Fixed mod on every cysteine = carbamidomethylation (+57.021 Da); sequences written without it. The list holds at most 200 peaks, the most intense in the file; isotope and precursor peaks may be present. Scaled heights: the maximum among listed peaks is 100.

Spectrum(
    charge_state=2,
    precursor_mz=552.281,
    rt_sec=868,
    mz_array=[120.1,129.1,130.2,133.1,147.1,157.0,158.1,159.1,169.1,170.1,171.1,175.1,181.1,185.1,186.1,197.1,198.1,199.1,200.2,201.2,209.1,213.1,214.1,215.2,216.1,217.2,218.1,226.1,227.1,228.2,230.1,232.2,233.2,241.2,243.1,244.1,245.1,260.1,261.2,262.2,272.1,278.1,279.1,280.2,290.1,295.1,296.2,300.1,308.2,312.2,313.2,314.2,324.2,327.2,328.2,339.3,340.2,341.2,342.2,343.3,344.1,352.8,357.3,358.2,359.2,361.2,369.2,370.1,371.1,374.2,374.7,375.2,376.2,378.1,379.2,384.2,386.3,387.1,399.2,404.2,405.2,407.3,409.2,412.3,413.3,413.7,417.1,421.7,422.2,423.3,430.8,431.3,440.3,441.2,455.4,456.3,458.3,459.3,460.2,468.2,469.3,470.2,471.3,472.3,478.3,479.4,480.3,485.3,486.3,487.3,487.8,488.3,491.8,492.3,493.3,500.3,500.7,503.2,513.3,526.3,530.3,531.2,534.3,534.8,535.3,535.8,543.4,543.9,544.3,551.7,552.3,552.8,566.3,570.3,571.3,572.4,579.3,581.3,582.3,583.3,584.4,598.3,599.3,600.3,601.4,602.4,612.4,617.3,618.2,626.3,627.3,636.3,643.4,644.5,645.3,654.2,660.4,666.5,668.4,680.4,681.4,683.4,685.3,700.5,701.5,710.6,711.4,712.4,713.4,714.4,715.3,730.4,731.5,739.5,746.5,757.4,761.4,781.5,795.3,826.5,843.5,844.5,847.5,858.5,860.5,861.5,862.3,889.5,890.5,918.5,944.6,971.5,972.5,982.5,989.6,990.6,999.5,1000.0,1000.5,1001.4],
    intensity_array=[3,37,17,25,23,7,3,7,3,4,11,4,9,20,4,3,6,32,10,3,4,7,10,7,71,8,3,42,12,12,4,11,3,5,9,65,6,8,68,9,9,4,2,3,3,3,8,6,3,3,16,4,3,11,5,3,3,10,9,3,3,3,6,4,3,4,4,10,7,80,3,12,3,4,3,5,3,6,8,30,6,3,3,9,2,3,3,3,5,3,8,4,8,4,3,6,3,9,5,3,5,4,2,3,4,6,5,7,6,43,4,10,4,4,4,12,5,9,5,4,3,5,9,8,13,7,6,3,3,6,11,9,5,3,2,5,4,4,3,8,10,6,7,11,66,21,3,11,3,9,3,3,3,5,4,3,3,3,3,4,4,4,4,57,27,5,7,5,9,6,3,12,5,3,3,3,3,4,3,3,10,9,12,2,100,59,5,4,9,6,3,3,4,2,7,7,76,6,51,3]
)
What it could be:
1. NECVNILNK (prob. 0.99)
Modifications: only the fixed ones; Theoretical neutral mass: 1102.5441 Da; Explained intensity: 46%; Species: Nitrosopumilus maritimus; Precursor neutral mass: 1102.547 Da; Order taken from the database: none
Identified fragments: 129.1 = y1-H2O | 147.1 = y1 | 216.1 = a2 | 226.1 = b2-H2O | 243.1 = y2-H2O | 244.1 = b2 | 261.2 = y2 | 374.2 = y3 | 387.1 = b3-NH3 | 404.2 = b3 | 405.2 = b3 isotope | 430.8 = y7++ | 487.3 = y4 | 503.2 = b4 | 584.4 = y5-NH3 | 599.3 = b5-H2O | 600.3 = b5-NH3 | 601.4 = y5 | 602.4 = y5 isotope | 617.3 = b5 | 618.2 = b5 isotope | 700.5 = y6 | 701.5 = y6 isotope | 713.4 = b6-NH3 | 730.4 = b6 | 731.5 = b6 isotope | 843.5 = b7 | 860.5 = y7 | 861.5 = y7 isotope | 971.5 = y8-H2O | 989.6 = y8

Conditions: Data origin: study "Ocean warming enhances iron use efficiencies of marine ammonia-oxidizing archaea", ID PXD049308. Species: Nitrosopumilus maritimus SCM1. The peptides result from digestion with trypsin. Run on Orbitrap Fusion. Low-resolution MS/MS; allow 0.5 m/z on fragment masses.